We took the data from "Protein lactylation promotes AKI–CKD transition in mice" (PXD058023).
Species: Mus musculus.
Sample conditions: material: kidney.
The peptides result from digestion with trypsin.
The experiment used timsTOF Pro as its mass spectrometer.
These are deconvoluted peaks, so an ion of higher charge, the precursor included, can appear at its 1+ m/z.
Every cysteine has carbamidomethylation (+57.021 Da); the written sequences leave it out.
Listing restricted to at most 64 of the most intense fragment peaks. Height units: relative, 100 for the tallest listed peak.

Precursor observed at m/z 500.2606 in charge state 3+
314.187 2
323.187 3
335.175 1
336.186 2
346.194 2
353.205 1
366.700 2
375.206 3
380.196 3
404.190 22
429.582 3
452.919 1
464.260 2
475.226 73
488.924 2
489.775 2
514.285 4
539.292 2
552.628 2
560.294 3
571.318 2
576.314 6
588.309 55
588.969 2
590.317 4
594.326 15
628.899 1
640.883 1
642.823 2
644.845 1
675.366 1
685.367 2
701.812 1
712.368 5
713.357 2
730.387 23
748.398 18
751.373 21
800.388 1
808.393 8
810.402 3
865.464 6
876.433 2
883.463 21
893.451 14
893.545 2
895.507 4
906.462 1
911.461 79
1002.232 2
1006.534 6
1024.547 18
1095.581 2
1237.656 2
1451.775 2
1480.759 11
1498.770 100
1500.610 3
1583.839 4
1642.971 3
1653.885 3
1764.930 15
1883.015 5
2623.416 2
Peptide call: EIHK[hydroxyisobutyryl]PGYLANDR (highly likely)
Modifications: hydroxyisobutyrylation on K4; Elemental formula: C66H103N19O21; Monoisotopic mass: 1497.7576 Da; Precursor mass error: +1.6 ppm; Cleavages seen: 8 of 11; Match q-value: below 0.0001; Neutral mass: 1497.760 Da; Stretches of unproven order: I2-H3, N10-R12
What each peak is: {"y3": 404.19, "y4": 475.23, "y5": 588.31, "y6": 751.37, "y7": 808.39, "y9++": 560.29, "y11++": 685.37, "b3": 380.20, "b4": 594.33, "b5++": 346.19, "b6": 748.40, "b7": 911.46, "b8": 1024.55, "b9": 1095.58, "b4-H2O": 576.31, "b6-H2O": 730.39, "b7-H2O": 893.45, "b8-H2O": 1006.53, "b9-H2O++": 539.29, "a7": 883.46, "precursor": 1498.77}